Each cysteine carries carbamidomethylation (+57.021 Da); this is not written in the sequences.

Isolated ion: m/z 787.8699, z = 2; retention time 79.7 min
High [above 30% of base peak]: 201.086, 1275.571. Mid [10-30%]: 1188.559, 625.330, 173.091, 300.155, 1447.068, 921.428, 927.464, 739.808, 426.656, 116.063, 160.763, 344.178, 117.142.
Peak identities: 173.091 = a2, 201.086 = b2, 300.155 = b3, 625.330 = y6, 927.464 = y9, 1188.559 = y12, 1275.571 = y13
Proposed peptides: {"EAVSSSSSSQGGHELL": "90%"}
Modified residues: none | Theoretical neutral mass: 1573.7220 Da | Organism: Physcomitrium patens | Measured neutral mass: 1573.725 Da

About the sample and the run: In terms of species, the sample is from Physcomitrium patens. Sample conditions: material: protonema; treatment: low light; mixed genotypes: wild type background (plastid roGFP2 sensor line) and gr1 knockout. Enzymatic digestion was performed using trypsin. The instrument was Q Exactive, and the fragmentation method was HCD.